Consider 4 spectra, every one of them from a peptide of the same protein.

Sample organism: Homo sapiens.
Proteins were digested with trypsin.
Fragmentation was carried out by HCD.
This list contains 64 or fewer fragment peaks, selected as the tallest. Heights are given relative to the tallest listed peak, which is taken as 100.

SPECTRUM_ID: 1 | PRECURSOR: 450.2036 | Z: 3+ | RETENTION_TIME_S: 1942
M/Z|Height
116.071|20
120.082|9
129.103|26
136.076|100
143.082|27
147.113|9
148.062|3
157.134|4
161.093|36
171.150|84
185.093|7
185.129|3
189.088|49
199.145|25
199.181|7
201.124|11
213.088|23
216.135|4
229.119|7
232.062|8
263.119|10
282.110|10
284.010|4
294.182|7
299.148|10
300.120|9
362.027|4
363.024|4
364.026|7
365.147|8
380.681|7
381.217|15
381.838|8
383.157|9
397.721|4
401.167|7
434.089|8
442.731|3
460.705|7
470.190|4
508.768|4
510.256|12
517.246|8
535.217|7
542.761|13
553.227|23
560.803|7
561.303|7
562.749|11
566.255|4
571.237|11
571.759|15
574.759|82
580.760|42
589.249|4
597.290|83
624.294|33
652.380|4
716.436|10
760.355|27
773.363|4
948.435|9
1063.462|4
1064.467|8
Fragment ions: y1+ +K 147.113 | y2+ +F 294.182 | y3+ +S 381.217 | y4+ +E 510.256 | y5+ +S 597.290 | y5++ 299.148 | y6+ +Y 760.355 | y6++ 380.681 | y8+ +ST 948.435 | y9+ +D 1063.462 | y10++ +P 580.760 | b2+ +ST 189.088 | b4+ +PD 401.167 | b6+ +ST 589.249 | y1-H2O+ 129.103 | y10-H2O++ 571.759 | b4-H2O+ 383.157 | b5-H2O+ 470.190 | b6-H2O+ 571.237 | a2+ 161.093 | int(PD-CO) 185.093 | int(PD) 213.088 | int(PDS-H2O) 282.110 | int(PDS) 300.120 | Imm-F 120.082 | Imm-Y 136.076
First choice: STPDSTYSESFK
Estimated probability: 0.99

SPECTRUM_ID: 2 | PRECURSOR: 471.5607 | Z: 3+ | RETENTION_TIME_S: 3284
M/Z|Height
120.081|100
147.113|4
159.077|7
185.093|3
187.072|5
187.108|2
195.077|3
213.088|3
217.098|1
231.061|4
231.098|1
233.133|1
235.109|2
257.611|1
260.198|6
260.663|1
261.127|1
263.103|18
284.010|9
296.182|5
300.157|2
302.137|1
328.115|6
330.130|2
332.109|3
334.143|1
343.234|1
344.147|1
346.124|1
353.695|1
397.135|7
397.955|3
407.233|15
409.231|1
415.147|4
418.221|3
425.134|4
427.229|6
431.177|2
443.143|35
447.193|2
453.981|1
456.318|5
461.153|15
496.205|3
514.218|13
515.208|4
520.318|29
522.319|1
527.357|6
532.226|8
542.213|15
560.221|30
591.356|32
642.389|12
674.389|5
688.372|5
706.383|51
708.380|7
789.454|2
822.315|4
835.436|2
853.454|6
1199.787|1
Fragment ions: y1+ +K 147.113 | y2+ +L 260.198 | y3+ +M(+15.99) 407.233 | y4+ +L 520.318 | y4++ 260.663 | y5+ +A 591.356 | y5++ 296.182 | y6+ +D 706.383 | y6++ 353.695 | y7+ +F 853.454 | y7++ 427.229 | b2+ +ET 231.098 | b3+ +D 346.124 | b4+ +D 461.153 | b5+ +V 560.221 | b7+ +FD 822.315 | y3-CH4SO+ 343.234 | y4-CH4SO+ 456.318 | y5-CH4SO+ 527.357 | y6-CH4SO+ 642.389 | y6-H2O+ 688.372 | y7-CH4SO+ 789.454 | y7-H2O+ 835.436 | y7-H2O++ 418.221 | b2-H2O+ 213.088 | b3-H2O+ 328.115 | b4-H2O+ 443.143 | b5-H2O+ 542.213 | a5+ 532.226 | int(DA-CO) 159.077 | int(DA) 187.072 | int(DD) 231.061 | int(LM(+15.99)-CO) 233.133 | int(FD-CO) 235.109 | int(LM(+15.99)) 261.127 | int(FD) 263.103 | int(DAL) 300.157 | int(DDV) 330.130 | int(TDD) 332.109 | int(FDA) 334.143 | int(TDDV) 431.177 | int(DALM(+15.99)) 447.193 | Imm-F 120.081
First choice: ETDDVFDALM(+15.99)LK
Estimated probability: 0.99

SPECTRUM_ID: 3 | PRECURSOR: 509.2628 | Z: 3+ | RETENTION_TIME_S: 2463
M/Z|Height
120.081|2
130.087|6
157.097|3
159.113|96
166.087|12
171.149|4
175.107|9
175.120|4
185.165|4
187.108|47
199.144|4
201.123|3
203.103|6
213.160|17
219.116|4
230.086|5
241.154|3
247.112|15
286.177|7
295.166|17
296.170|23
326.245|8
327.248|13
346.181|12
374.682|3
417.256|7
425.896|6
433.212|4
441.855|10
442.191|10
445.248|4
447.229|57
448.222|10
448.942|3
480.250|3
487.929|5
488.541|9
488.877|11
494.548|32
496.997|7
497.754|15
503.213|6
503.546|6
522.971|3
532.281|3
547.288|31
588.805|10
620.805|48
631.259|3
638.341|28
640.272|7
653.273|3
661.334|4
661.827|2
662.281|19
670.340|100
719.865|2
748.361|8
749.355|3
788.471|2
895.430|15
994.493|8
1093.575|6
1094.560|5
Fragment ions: y1+ +R 175.120 | y3+ +KN 417.256 | y5+ +ED 661.334 | y6+ +S 748.361 | y6++ 374.682 | y7+ +F 895.430 | y7++ 448.222 | y8++ +V 497.754 | y9+ +V 1093.575 | y9++ 547.288 | y10++ +M(+15.99) 620.805 | y11++ +V 670.340 | y11+++ 447.229 | y12+++ +V 480.250 | b2+ +SV 187.108 | b3+ +V 286.177 | b4+ +M(+15.99) 433.212 | b5+ +V 532.281 | b9+ 994.493 | y10-CH4SO++ 588.805 | y11-CH4SO++ 638.341 | y11-NH3++ 661.827 | a2+ 159.113 | precursor-CH4SO+++ 487.929 | int(VV-CO) 171.149 | int(VV) 199.144 | int(VM(+15.99)-CO) 219.116 | int(VM(+15.99)) 247.112 | int(VVM(+15.99)) 346.181 | int(VVM(+15.99)V) 445.248 | Imm-F 120.081
First choice: SVVM(+15.99)VVFSEDKNR
Estimated probability: 0.99

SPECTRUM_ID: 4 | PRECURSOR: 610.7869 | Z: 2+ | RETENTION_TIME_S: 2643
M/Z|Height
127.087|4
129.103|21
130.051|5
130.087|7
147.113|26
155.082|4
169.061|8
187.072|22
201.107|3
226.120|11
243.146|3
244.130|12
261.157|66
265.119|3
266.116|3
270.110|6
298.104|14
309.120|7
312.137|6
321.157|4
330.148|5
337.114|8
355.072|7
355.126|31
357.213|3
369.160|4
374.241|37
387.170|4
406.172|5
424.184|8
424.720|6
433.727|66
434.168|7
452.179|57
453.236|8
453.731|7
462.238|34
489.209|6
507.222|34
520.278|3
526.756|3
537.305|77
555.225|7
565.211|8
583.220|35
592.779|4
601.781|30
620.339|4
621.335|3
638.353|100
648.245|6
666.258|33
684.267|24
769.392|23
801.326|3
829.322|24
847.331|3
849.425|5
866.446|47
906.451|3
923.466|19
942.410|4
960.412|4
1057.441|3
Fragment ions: y1+ +K 147.113 | y2+ +N 261.157 | y3+ +L 374.241 | y4+ +Y 537.305 | y5+ +T 638.353 | y6+ +M 769.392 | y7+ +P 866.446 | y7++ 433.727 | y8+ +G 923.466 | y8++ 462.238 | y9++ +E 526.756 | b2+ +(-17.03)-QG 169.061 | b3+ +E 298.104 | b4+ +G 355.126 | b5+ +P 452.179 | b6+ +M 583.220 | b7+ +T 684.267 | b8+ +Y 847.331 | b9+ +L 960.412 | y1-H2O+ 129.103 | y1-NH3+ 130.087 | y2-H2O+ 243.146 | y2-NH3+ 244.130 | y3-NH3+ 357.213 | y4-NH3+ 520.278 | y5-H2O+ 620.339 | y7-NH3+ 849.425 | y7-H2O++ 424.720 | y8-H2O++ 453.236 | b4-H2O+ 337.114 | b5-H2O+ 434.168 | b6-H2O+ 565.211 | b7-H2O+ 666.258 | b8-H2O+ 829.322 | b9-H2O+ 942.410 | b10-NH3+ 1057.441 | a3+ 270.110 | a5+ 424.184 | a6+ 555.225 | precursor-H2O++ 601.781 | int(GP-CO) 127.087 | int(GP) 155.082 | int(GE) 187.072 | int(TY) 265.119 | int(PMT-H2O) 312.137 | int(PMT) 330.148 | int(GPMT) 387.170
First choice: (-17.03)-QGEGPMTYLNK
Estimated probability: 0.99

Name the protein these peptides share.
Grainyhead-like protein 2 homolog (GRHL2, Q6ISB3).

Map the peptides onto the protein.
STPDSTYSESFK (210-221), QGEGPMTYLNK (262-272), SVVMVVFSEDKNR (298-310), ETDDVFDALMLK (545-556).

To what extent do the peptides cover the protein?
Coverage 8% (48/625 residues).